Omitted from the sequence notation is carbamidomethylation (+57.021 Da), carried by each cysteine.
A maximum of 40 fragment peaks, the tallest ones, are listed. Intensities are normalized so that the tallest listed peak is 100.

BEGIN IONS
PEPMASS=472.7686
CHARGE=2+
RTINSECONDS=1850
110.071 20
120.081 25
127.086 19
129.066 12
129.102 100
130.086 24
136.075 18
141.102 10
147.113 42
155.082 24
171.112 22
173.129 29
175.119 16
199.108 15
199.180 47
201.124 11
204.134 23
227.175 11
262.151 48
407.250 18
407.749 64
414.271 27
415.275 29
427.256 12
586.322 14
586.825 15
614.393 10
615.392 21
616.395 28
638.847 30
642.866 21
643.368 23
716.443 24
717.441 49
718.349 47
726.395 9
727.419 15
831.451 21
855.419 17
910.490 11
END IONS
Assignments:
y1	147.113
y6	718.349
y7	831.451
b2	227.175
b4	427.256
y1-18	129.102
y1-17	130.086
a2	199.180
Candidate sequences:
#1 LLAEEIEK (0.99)
Chemical formula: C42H73N9O15; Error: +0.0 ppm; Explained intensity: 30%; Backbone bonds with an ion: 4 of 7; Measured neutral mass: 943.523 Da

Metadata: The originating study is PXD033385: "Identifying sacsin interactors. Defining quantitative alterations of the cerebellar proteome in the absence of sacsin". The study's record names Homo sapiens and Mus musculus. Recorded for this sample: strain: C57BL/6; material: cerebellum; genotype: wild type; extract: whole tissue lysate (8 M urea); method: Orbitrap Exploris 480. Proteins were proteolysed with trypsin. Fragmentation | HCD.